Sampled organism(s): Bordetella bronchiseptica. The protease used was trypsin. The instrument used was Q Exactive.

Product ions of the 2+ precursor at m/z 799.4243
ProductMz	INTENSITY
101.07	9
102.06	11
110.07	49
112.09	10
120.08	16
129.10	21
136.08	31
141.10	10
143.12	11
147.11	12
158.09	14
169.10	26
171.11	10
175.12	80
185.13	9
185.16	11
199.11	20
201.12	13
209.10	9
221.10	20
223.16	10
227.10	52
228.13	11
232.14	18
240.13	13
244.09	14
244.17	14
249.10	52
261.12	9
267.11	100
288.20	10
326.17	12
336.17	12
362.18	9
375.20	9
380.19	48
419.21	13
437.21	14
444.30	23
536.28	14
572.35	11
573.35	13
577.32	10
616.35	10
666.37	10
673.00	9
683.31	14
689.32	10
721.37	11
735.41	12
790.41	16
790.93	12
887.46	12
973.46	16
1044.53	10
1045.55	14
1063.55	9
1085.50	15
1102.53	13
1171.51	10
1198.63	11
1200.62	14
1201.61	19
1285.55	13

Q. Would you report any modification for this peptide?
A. No, none to report.

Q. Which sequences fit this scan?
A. EHIGVFAVEGDLRR
Probability: 98%

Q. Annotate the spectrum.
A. {"102.06": "a1", "110.07": "imm. H", "112.09": "imm. R-NH3", "120.08": "imm. F", "143.12": "int. IG-CO", "158.09": "y1-NH3", "171.11": "int. IG", "175.12": "y1", "249.10": "b2-H2O", "267.11": "b2", "362.18": "b3-H2O", "375.20": "int. GVFA", "380.19": "b3", "419.21": "b4-H2O", "437.21": "b4", "444.30": "y3", "536.28": "b5", "616.35": "y5", "666.37": "y12++", "1045.55": "y9-NH3"}

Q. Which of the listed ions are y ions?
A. y1, y3, y5 and y12.

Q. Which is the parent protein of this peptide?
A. Small ribosomal subunit protein uS13 (rpsM, Q7WRA0), residues 58 to 71.

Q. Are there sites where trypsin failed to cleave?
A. After R13; 1 in total.

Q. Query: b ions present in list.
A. b2, b3, b4 and b5.